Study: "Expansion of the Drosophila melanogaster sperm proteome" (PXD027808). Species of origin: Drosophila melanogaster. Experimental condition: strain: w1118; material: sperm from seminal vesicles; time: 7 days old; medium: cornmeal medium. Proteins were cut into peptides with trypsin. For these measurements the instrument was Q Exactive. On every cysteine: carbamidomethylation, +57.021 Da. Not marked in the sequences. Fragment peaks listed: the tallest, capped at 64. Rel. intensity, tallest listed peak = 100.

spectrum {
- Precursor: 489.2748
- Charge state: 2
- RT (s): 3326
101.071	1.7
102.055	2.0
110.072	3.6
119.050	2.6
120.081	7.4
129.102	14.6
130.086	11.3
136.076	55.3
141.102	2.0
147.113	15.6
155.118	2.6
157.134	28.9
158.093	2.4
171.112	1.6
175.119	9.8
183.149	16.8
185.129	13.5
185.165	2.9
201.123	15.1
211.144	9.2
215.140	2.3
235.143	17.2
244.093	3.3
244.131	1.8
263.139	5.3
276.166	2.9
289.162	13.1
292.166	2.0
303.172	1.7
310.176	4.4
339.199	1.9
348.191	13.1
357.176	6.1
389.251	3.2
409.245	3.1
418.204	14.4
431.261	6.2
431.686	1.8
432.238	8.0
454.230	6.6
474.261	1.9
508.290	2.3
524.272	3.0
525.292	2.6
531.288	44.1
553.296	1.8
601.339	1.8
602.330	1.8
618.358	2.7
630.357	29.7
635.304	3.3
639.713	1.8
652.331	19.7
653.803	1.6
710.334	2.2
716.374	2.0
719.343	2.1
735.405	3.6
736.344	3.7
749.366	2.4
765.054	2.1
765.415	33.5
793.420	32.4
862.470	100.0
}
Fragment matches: y_1 +R = 175.119, y_3 +GG = 289.162, y_4 +E = 418.204, y_5 +L = 531.288, y_6 +V = 630.357, y_7 +Y = 793.420, b_2 +AL = 185.129, b_3 +Y = 348.191, y_1-NH3 = 158.093, a_2 = 157.134, YV-CO internal = 235.143, EGG internal = 244.093, YV internal = 263.139, LEGG internal = 357.176, Imm-E = 102.055, Imm-Y = 136.076
Putative IDs:
1) ALYVLEGGR (prob. 0.99)
Modified residues: none | Precursor error: +0.9 ppm | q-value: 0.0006 | Residues the ladder does not order: A1-L2